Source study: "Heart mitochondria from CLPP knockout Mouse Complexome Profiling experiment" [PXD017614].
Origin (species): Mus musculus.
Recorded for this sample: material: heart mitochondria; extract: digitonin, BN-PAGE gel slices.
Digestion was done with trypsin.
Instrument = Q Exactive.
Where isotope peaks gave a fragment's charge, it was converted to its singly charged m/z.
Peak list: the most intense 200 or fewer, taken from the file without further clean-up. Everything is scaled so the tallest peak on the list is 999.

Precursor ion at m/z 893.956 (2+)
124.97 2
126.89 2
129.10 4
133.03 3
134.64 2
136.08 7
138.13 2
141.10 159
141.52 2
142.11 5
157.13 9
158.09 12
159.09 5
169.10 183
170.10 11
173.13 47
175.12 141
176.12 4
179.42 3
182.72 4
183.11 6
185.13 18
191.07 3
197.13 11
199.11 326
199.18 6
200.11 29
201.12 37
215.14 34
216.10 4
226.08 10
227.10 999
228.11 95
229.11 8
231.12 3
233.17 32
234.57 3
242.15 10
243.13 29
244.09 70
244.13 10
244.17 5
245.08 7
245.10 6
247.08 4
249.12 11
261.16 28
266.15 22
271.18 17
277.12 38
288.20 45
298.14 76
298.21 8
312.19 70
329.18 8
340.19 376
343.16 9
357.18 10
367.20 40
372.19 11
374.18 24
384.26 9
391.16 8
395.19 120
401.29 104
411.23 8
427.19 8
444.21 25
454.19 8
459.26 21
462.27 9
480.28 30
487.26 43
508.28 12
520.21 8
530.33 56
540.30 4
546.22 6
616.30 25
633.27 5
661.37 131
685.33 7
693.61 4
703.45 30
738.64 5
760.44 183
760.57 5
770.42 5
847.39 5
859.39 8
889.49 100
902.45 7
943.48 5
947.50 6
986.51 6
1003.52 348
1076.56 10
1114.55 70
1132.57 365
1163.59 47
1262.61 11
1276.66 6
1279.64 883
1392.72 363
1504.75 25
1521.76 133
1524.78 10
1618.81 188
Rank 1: PAPEIFENEVMELLR (near certain)
Elemental formula: C80H127N19O25S; Calculated mass: 1785.8971 Da; Backbone bonds with an ion: 13 of 14; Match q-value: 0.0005; From protein: Succinate dehydrogenase assembly factor 2, mitochondrial (Sdhaf2, Q8C6I2); Organism: Mus musculus; Precursor neutral mass: 1785.897 Da
Fragment assignments: {"175.12": "y1", "288.20": "y2", "401.29": "y3", "530.33": "y4", "661.37": "y5", "760.44": "y6", "889.49": "y7", "1003.52": "y8", "1132.57": "y9", "1279.64": "y10", "1392.72": "y11", "1521.76": "y12", "1618.81": "y13", "169.10": "b2", "266.15": "b3", "395.19": "b4", "508.28": "b5", "158.09": "y1-NH3", "271.18": "y2-NH3", "384.26": "y3-NH3", "986.51": "y8-NH3", "1114.55": "y9-H2O", "1262.61": "y10-NH3", "1504.75": "y12-NH3", "141.10": "a2", "367.20": "a4", "480.28": "a5", "199.11": "int. PE-CO", "215.14": "int. EI-CO", "216.10": "int. EN-CO", "226.08": "int. EN-H2O", "227.10": "int. PE", "231.12": "int. VM", "233.17": "int. IF-CO", "243.13": "int. EI", "244.09": "int. EN", "249.12": "int. FE-CO", "261.16": "int. IF", "277.12": "int. FE", "298.14": "int. APE", "340.19": "int. PEI", "343.16": "int. NEV", "374.18": "int. MEL", "391.16": "int. FEN", "411.23": "int. APEI", "487.26": "int. PEIF", "616.30": "int. PEIFE", "142.11": "a2 isotope", "170.10": "b2 isotope", "176.12": "y1 isotope", "200.11": "int. PE-CO isotope", "228.11": "int. PE isotope", "229.11": "int. PE 2nd isotope"}